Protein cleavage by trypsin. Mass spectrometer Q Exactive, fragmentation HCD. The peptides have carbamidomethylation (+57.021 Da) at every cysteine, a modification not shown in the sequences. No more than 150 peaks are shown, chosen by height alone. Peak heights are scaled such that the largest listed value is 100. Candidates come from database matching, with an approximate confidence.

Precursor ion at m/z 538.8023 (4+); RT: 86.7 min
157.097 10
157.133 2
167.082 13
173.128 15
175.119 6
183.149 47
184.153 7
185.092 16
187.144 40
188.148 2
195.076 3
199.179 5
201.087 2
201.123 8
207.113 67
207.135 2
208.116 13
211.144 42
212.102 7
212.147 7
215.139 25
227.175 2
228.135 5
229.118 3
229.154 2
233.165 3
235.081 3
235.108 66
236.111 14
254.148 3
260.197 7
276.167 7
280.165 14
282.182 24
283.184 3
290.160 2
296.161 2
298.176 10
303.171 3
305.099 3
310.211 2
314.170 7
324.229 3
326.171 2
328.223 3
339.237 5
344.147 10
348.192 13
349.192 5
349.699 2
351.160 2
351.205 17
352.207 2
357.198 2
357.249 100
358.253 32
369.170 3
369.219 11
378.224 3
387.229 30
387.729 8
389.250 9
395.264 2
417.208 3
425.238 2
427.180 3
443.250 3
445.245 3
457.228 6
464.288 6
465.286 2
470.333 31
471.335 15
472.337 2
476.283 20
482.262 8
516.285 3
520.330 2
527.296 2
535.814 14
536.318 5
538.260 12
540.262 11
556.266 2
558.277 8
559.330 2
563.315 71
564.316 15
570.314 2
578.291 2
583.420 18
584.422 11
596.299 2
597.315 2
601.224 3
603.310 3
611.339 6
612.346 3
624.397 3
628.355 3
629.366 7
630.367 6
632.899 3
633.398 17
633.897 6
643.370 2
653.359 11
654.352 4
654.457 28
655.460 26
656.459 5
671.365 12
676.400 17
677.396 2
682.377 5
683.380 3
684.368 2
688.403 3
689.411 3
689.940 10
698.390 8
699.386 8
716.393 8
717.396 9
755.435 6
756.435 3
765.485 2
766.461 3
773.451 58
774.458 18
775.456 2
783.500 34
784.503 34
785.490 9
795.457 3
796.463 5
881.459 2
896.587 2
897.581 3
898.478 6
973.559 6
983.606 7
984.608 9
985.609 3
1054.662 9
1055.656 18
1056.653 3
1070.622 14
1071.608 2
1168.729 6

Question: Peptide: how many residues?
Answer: Number of residues: 20.

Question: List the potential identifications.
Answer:
* TLLDDLLNPSPSLPLSSITR	0.99

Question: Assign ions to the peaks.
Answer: 175.12 (y1) | 187.14 (a2) | 188.15 (a2 isotope) | 215.14 (b2) | 276.17 (y2) | 280.17 (PSL-H2O internal) | 298.18 (PSL internal) | 310.21 (b3-H2O) | 324.23 (LPL internal) | 328.22 (b3) | 344.15 (LDD internal) | 378.22 (y7-H2O(2+)) | 387.23 (y7(2+)) | 387.73 (y7(2+) isotope) | 389.25 (y3) | 425.24 (b4-H2O) | 443.25 (b4) | 457.23 (LLDD internal) | 476.28 (y4) | 482.26 (PSPSL internal) | 527.30 (y10-NH3(2+)) | 535.81 (y10(2+)) | 536.32 (y10(2+) isotope) | 558.28 (b5) | 563.32 (y5) | 564.32 (y5 isotope) | 643.37 (a6) | 671.37 (b6) | 676.40 (y6) | 755.44 (y7-H2O) | 756.44 (y7-H2O isotope) | 773.45 (y7) | 774.46 (y7 isotope) | 775.46 (y7 2nd isotope) | 881.46 (b8-NH3) | 973.56 (y9) | 1070.62 (y10)

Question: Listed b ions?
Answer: b2, b3, b4, b5 and b6.

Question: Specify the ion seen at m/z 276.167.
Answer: The peak at m/z 276.167 is y2: the last 2 residues (TR), charge 1+.

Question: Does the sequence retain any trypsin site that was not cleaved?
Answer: No.

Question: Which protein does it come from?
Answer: Myofilin (PSYICH_LOCUS15409, A0A9P0D7X3), residues 243 to 262.